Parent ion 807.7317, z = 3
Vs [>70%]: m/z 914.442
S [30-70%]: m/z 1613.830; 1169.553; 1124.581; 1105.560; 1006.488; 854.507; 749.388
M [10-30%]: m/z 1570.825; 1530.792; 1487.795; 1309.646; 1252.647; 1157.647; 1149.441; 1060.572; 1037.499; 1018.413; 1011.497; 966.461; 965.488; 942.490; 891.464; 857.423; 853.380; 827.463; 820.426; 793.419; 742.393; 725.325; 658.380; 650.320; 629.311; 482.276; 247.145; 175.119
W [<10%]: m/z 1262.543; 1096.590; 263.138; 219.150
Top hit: RPDLM(+15.99)IDGPLQYDAAVM(+15.99)ADVAK (firm)
Modifications: oxidation on M5 and oxidation on M17
Theoretical neutral mass: 2420.1716 Da
Explained intensity: 59%
Backbone bonds with an ion: 13 of 21
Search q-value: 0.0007
Ion assignments: b4+ = 482.276; b5+ = 629.311; y6+ = 650.320; b6+ = 742.393; y7+ = 749.388; b7-CH4SO+ = 793.419; y8+ = 820.426; y9-CH4SO+ = 827.463; b7+ = 857.423; y9+ = 891.464; b8+ = 914.442; y10-CH4SO+ = 942.490; y10+ = 1006.488; b9+ = 1011.497; a10+ = 1096.590; y11-CH4SO+ = 1105.560; b10+ = 1124.581; y11+ = 1169.553; b11+ = 1252.647

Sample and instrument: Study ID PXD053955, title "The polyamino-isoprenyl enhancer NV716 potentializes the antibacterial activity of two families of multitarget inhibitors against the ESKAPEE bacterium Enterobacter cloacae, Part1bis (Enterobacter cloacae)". The sample comes from Enterobacter cloacae. Conditions of this sample: strain: ATCC 23355; material: cell lysate; extract: streptavidin enrichment of click-labelled proteins. Digestion protease: trypsin. The data come from Q Exactive Plus. Charge deconvolution was applied to those fragments whose charge was readable.